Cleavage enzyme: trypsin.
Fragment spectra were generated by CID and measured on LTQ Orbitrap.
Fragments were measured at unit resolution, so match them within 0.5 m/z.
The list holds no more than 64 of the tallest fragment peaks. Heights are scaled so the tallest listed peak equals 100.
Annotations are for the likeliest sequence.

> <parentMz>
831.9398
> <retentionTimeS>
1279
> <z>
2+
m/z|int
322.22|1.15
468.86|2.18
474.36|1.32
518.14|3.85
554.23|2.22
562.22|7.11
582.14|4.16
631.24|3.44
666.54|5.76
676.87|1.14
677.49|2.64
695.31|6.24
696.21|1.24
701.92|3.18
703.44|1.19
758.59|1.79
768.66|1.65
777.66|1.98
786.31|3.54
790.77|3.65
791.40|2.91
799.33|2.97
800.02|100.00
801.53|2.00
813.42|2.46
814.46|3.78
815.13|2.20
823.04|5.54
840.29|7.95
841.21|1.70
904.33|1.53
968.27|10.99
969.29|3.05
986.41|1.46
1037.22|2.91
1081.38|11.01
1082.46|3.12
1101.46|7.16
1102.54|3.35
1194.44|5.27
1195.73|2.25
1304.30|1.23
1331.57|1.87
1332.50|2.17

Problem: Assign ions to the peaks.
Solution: 562.22: y5 | 840.29: y7 +YD | 968.27: y8 +K | 1081.38: y9 +L | 1194.44: y10 +L | 701.92: y12^2 +AH | 582.14: b5 | 695.31: b6 +L | 986.41: b8 +KY | 1101.46: b9 +D | 554.23: a5 | 696.21: b6 13C | 841.21: y7 13C | 1082.46: y9 13C | 1102.54: b9 13C

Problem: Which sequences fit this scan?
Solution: {"M(+15.99)LAHLLKYDTTQGR": "confident"}

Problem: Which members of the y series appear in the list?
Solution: y5, y7, y8, y9, y10 and y12.